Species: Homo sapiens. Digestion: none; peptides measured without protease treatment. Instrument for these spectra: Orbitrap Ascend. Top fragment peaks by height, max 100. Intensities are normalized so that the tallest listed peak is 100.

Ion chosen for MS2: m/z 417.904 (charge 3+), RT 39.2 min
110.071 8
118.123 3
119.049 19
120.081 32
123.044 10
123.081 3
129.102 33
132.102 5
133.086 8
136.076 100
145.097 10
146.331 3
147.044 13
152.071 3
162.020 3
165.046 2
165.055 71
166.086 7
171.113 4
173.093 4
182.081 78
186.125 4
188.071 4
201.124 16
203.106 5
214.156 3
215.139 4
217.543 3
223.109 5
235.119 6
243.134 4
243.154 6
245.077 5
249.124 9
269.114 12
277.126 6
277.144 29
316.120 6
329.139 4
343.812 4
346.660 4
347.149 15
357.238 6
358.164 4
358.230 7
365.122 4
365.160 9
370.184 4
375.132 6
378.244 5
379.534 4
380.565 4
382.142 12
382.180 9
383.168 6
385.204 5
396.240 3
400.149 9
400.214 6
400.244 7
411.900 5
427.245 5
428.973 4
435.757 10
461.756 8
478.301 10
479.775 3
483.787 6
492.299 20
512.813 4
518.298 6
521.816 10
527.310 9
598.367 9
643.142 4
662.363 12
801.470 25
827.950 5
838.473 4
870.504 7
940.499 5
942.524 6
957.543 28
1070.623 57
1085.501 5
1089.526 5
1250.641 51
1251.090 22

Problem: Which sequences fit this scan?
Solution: KKKQLEDLSY
Certainty: 0.99

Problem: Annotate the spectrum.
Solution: b2²⁺ = 129.102 | imm. Y = 136.076 | y1 = 182.081 | y2 = 269.114 | LED internal = 358.164 | b6²⁺ = 378.244 | precursor-H2O³⁺ = 411.900 | b7-NH3²⁺ = 427.245 | b7²⁺ = 435.757 | b8-NH3²⁺ = 483.787 | b8²⁺ = 492.299 | b7 = 870.504 | b9 = 1070.623

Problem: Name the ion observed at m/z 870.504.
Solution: m/z: 870.504 | Ion: b7 | Description: the first 7 residues (KKKQLED), charge 1+

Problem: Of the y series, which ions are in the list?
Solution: y1 and y2.

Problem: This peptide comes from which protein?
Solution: Nuclear pore complex protein Nup88 (NUP88, Q99567), residues 598 to 607.

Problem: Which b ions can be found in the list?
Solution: b2, b6, b7, b8 and b9.